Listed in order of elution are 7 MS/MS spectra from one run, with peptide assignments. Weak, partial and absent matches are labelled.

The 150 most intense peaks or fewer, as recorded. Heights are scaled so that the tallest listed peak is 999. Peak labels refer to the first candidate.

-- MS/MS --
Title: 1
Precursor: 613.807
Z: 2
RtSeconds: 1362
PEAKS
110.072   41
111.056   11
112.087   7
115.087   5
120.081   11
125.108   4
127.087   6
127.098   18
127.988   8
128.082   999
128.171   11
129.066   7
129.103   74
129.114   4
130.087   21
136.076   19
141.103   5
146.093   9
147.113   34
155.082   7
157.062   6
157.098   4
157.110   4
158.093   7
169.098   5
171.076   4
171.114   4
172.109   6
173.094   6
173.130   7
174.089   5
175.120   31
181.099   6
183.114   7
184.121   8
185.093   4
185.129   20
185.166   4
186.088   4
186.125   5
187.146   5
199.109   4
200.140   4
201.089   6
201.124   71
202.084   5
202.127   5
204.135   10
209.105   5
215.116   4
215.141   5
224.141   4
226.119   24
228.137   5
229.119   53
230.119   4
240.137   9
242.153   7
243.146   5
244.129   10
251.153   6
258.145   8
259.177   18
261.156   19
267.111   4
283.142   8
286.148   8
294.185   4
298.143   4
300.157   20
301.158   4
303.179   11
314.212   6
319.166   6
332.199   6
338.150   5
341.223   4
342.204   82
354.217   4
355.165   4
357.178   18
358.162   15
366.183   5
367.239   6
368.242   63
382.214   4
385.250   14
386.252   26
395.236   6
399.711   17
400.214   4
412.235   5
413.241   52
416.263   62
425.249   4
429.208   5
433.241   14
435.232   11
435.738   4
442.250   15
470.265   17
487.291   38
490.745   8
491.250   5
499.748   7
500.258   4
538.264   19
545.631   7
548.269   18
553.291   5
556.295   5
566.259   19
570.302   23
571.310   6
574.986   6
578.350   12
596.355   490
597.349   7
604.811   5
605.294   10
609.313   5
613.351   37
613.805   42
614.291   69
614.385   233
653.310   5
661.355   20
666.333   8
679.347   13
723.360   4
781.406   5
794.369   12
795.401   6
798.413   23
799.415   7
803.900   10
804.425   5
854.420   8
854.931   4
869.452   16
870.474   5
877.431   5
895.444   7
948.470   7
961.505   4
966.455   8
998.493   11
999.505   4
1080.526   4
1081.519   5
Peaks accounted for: no ion series assigned
Assignment: no confident match

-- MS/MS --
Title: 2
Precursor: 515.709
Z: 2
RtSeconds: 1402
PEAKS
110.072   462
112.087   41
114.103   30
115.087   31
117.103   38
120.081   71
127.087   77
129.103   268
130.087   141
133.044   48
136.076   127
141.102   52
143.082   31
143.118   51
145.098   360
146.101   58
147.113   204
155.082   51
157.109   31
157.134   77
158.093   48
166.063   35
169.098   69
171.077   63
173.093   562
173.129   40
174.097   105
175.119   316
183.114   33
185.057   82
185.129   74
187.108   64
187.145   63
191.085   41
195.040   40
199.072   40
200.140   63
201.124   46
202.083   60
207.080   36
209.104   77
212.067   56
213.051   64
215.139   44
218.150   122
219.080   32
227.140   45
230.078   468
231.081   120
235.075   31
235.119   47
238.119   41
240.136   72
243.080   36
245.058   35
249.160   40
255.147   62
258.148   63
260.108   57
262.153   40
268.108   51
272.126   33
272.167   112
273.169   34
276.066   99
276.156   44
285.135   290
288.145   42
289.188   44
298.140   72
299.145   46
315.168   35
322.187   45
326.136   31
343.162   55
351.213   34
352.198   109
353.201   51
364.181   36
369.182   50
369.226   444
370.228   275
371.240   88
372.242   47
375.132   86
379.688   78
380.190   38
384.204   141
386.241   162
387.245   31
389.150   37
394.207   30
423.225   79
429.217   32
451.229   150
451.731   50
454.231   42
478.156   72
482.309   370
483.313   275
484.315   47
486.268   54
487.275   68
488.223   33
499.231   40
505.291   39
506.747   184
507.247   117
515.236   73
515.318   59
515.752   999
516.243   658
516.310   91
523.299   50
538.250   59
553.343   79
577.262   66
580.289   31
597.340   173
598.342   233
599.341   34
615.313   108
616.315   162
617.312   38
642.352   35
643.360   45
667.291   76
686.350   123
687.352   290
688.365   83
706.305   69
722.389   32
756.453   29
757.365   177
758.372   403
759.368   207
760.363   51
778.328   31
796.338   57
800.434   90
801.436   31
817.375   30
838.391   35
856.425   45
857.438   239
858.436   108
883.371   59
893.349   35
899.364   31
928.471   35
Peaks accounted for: y1 at 147.113, y2 at 276.156, y3 at 423.225, y4 at 538.250, y5 at 667.291, y6 at 796.338, y7 at 883.371, b2 at 235.075, y1-H2O at 129.103, y1-NH3 at 130.087, y2-H2O at 258.148, y6-H2O at 778.328, b2-CH4SO at 171.077, a2 at 207.080, imm. F at 120.081
Assignment: M(ox)SEEDFEK (90%)
Mods: oxidation on M1 | Calculated mass: 1029.3961 Da | Bonds covered: 7 of 7 | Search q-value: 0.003 | Taxon: Homo sapiens

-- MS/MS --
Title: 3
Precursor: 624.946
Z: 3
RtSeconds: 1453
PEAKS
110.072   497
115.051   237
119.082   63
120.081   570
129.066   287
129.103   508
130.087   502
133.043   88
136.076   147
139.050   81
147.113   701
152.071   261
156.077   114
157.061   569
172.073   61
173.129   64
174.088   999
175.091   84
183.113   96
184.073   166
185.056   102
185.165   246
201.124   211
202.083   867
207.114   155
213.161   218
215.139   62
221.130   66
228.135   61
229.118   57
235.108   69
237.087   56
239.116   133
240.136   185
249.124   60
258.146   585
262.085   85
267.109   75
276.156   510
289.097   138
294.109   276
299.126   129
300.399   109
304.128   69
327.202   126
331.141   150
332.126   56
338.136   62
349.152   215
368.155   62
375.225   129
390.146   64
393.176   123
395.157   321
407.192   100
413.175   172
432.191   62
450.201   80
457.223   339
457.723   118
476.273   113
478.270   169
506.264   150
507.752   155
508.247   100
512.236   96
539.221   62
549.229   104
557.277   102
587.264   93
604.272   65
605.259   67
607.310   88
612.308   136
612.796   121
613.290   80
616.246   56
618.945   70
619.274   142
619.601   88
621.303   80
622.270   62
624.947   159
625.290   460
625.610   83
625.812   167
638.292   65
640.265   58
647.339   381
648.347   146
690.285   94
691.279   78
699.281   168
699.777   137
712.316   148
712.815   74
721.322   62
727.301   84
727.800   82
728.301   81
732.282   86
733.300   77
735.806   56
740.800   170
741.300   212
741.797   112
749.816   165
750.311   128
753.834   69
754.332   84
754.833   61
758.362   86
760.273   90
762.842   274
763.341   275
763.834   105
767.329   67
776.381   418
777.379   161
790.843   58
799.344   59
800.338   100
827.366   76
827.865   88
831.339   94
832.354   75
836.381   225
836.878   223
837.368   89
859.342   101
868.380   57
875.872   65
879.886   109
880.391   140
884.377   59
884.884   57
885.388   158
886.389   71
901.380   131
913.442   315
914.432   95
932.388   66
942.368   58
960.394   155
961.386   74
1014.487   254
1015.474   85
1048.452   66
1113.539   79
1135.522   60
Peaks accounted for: no ion series assigned
Assignment: no reliable match

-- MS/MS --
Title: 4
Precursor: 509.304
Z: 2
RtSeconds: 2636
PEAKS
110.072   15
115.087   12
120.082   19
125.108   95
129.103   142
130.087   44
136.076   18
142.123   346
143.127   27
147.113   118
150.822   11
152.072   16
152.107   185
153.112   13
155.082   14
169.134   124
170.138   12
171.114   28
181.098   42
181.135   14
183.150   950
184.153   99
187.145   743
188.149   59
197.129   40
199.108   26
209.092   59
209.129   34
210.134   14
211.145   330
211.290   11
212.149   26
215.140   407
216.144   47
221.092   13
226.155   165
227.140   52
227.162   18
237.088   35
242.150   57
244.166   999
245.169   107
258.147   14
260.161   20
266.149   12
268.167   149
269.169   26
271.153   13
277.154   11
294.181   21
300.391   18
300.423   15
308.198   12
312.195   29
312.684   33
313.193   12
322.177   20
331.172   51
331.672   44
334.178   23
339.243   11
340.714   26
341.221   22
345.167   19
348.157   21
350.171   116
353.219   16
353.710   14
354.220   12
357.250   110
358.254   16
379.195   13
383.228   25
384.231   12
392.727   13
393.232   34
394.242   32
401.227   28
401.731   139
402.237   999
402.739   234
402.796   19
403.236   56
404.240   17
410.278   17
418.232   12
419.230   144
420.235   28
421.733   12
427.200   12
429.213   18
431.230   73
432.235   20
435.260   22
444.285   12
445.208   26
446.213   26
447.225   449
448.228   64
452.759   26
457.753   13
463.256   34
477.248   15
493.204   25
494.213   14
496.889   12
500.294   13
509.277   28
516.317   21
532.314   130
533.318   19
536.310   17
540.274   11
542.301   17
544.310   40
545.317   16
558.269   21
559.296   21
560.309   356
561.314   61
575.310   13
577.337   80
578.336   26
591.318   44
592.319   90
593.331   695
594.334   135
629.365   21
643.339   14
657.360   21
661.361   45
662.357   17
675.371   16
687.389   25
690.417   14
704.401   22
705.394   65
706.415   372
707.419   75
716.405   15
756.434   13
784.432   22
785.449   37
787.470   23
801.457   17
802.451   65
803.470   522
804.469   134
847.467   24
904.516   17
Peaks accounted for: no ion series assigned
Assignment: unassigned

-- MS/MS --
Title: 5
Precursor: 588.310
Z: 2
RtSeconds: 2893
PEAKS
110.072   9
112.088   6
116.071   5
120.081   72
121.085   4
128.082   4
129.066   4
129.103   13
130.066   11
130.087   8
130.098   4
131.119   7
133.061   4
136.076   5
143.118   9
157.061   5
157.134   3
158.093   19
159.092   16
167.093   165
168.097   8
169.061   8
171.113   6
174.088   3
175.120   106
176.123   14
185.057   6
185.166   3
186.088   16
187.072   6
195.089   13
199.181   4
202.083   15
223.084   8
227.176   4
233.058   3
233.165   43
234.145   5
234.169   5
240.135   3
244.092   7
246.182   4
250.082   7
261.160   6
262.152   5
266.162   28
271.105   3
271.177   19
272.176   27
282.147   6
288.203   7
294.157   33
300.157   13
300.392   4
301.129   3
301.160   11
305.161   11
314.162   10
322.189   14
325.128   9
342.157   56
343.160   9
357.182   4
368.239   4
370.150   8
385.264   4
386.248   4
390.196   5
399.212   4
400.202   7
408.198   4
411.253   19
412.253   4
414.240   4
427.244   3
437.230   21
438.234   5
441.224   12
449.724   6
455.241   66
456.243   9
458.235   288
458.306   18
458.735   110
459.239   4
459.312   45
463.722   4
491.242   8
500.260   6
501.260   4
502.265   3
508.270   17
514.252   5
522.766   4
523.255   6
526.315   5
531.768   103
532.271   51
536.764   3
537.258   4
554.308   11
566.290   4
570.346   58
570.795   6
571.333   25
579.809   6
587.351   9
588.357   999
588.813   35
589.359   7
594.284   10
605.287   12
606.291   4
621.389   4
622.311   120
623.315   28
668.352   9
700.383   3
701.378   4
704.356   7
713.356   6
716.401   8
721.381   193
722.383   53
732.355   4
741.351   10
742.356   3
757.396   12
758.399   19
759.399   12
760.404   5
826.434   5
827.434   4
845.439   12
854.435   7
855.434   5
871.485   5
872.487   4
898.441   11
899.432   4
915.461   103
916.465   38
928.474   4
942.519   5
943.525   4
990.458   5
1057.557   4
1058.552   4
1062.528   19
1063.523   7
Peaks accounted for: y1 at 175.120, y2 at 322.189, y3 at 508.270, y4 at 622.311, y5 at 721.381, y6 at 915.461, y6^2 at 458.235, y7 at 1062.528, y7^2 at 531.768, b2 at 261.160, b3 at 455.241, b4 at 554.308, b5 at 668.352, b6 at 854.435, y1-NH3 at 158.093, y2-NH3 at 305.161, y3-NH3 at 491.242, y4-NH3 at 605.287, y5-NH3 at 704.356, y6-NH3 at 898.441, y6-NH3^2 at 449.724, y7-NH3^2 at 523.255, b3-H2O at 437.230, a2 at 233.165, a3 at 427.244, a4 at 526.315, a6 at 826.434, int(H(cam)V-CO) at 266.162, int(H(cam)V) at 294.157, int(NW) at 301.129, int(FH(cam)-CO) at 314.162, int(FH(cam)) at 342.157, int(VNW) at 400.202, int(H(cam)VN) at 408.198, int(FH(cam)V) at 441.224, int(H(cam)VNW) at 594.284, imm. H at 110.072, imm. R-NH3 at 112.088, imm. F at 120.081, imm. W at 159.092, imm. F iso1 at 121.085, y1 iso1 at 176.123, a2 iso1 at 234.169, int(FH(cam)) iso1 at 343.160, b3-H2O iso1 at 438.234, b3 iso1 at 456.243, y6^2 iso1 at 458.735, y6^2 iso2 at 459.239, y7^2 iso1 at 532.271, y4-NH3 iso1 at 606.291, y4 iso1 at 623.315, y5 iso1 at 722.383, a6 iso1 at 827.434, b6 iso1 at 855.434, y6 iso1 at 916.465, y7 iso1 at 1063.523
Assignment: IFH(cam)VNWFR (90%)
Mods: carbamidomethylation on H3 | Calculated mass: 1174.6036 Da | Bonds covered: 7 of 7 | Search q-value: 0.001

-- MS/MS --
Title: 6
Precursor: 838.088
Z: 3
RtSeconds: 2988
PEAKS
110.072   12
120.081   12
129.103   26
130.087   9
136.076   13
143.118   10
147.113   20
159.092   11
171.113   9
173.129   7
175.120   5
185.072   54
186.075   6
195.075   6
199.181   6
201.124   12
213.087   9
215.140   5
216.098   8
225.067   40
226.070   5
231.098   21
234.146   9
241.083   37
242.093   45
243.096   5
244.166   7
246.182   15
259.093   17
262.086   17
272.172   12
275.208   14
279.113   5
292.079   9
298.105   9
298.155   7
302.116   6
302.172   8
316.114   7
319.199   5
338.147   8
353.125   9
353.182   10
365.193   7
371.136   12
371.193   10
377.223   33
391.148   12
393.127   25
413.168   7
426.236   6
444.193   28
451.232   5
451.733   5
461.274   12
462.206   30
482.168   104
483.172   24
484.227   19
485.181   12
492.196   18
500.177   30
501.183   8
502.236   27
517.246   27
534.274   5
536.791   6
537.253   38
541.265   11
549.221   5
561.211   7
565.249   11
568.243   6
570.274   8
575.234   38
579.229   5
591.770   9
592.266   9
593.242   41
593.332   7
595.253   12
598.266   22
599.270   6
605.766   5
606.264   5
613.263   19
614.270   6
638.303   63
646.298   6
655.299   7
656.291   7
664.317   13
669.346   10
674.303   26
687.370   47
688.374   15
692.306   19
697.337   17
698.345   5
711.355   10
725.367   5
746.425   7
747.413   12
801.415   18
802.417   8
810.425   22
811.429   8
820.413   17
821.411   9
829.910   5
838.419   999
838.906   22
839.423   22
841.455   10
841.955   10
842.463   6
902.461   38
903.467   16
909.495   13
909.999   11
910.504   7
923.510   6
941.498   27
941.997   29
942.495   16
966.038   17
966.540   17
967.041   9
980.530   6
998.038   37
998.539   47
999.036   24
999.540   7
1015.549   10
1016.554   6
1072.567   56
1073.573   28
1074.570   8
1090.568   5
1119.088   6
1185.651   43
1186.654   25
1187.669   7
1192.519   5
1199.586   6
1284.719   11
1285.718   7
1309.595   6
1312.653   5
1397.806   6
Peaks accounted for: y1 at 147.113, y2 at 275.208, y4 at 461.274, y6 at 687.370, y7 at 801.415, y8 at 902.461, y8^2 at 451.733, y9 at 1015.549, y10 at 1072.567, y10^2 at 536.791, y11 at 1185.651, y11^2 at 593.332, b2 at 259.093, b3 at 316.114, y1-H2O at 129.103, y1-NH3 at 130.087, b2-H2O at 241.083, b3-H2O at 298.105, b4-H2O at 500.177, b5-H2O at 613.263, a2 at 231.098, int(AEH) at 338.147, int(PEGE) at 413.168, int(ITNP) at 426.236, int(LAEH) at 451.232, int(PEGEK) at 541.265, imm. H at 110.072, imm. W at 159.092, b4-H2O iso1 at 501.183, b5-H2O iso1 at 614.270, y6 iso1 at 688.374, y7 iso1 at 802.417, y8 iso1 at 903.467, y9 iso1 at 1016.554, y10 iso1 at 1073.573, y10 iso2 at 1074.570, y11 iso1 at 1186.654
Assignment: EEGW(ox)LAEHMLILGITNPEGEKK selected as M+2 (90%)
Mods: oxidation on W4 | Calculated mass: 2509.2523 Da | Bonds covered: 11 of 21 | Taxon: Homo sapiens

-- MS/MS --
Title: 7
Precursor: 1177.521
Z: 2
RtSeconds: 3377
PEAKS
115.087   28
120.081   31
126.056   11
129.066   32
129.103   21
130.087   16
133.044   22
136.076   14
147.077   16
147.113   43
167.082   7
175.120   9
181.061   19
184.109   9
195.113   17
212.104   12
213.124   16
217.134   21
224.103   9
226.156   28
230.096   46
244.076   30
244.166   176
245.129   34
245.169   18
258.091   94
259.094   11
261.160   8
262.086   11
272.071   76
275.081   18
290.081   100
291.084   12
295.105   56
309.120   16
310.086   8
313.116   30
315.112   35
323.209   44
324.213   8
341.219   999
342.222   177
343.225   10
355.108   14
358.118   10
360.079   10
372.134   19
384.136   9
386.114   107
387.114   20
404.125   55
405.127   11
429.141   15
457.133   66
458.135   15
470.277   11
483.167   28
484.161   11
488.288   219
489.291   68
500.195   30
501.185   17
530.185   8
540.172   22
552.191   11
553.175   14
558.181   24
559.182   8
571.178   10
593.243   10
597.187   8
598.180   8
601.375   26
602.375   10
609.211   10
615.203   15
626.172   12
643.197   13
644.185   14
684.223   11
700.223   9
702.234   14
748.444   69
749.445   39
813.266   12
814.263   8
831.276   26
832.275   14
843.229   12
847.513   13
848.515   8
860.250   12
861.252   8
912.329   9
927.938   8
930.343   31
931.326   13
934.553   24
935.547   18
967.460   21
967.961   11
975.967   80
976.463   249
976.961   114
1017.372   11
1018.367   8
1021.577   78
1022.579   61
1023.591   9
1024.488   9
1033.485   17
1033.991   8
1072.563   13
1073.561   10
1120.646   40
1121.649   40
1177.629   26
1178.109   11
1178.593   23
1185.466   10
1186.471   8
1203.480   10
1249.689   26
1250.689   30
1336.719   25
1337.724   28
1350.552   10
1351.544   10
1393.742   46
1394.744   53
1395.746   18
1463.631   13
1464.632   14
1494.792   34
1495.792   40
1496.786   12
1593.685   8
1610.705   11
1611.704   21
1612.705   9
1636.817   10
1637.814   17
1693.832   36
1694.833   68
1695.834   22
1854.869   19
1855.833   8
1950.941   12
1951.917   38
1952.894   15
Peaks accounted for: y1 at 147.113, y2 at 244.166, y3 at 341.219, y4 at 488.288, y5 at 601.375, y6 at 748.444, y7 at 847.513, y8 at 934.553, y9 at 1021.577, y10 at 1120.646, y11 at 1249.689, y12 at 1336.719, y13 at 1393.742, y15 at 1636.817, y16 at 1693.832, y18 at 1950.941, y18^2 at 975.967, b2 at 290.081, b3 at 404.125, b4 at 501.185, y1-H2O at 129.103, y1-NH3 at 130.087, y2-H2O at 226.156, y3-H2O at 323.209, y4-H2O at 470.277, y18-NH3^2 at 967.460, b2-H2O at 272.071, b3-H2O at 386.114, b4-H2O at 483.167, b5-H2O at 643.197, b5-NH3 at 644.185, b6-H2O at 700.223, b7-H2O at 860.250, a2 at 262.086, int(NP-CO) at 184.109, int(PP) at 195.113, int(NP) at 212.104, int(FP-CO) at 217.134, int(PC(cam)-CO) at 230.096, int(C(cam)T(-h2o)) at 244.076, int(FP) at 245.129, int(PC(cam)) at 258.091, int(FI) at 261.160, int(C(cam)N) at 275.081, int(PC(cam)G) at 315.112, int(GC(cam)T(-h2o)G) at 358.118, int(C(cam)NP) at 372.134, int(PC(cam)GC(cam)T(-h2o)) at 558.181, int(PC(cam)GC(cam)T(-h2o)G) at 615.203, imm. F at 120.081, imm. C(cam) at 133.044, y2 iso1 at 245.169, int(PC(cam)) iso1 at 259.094, b2 iso1 at 291.084, y3-H2O iso1 at 324.213, y3 iso1 at 342.222, y3 iso2 at 343.225, b3-H2O iso1 at 387.114, b3 iso1 at 405.127, y4 iso1 at 489.291, int(PC(cam)GC(cam)T(-h2o)) iso1 at 559.182, y5 iso1 at 602.375, y6 iso1 at 749.445, y7 iso1 at 848.515, b7-H2O iso1 at 861.252, y18-NH3^2 iso1 at 967.961, y9 iso1 at 1022.579, y9 iso2 at 1023.591, y10 iso1 at 1121.649, y11 iso1 at 1250.689, y12 iso1 at 1337.724, y13 iso1 at 1394.744, y13 iso2 at 1395.746, y15 iso1 at 1637.814, y16 iso1 at 1694.833, y16 iso2 at 1695.834
Assignment: EC(cam)NPC(cam)GC(cam)T(-h2o)GSEVSSVFIFPPK (65%)

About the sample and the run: The sample was taken from Homo sapiens. Enzyme used for proteolysis: trypsin. The instrument in this experiment was Q Exactive; ions were fragmented by HCD.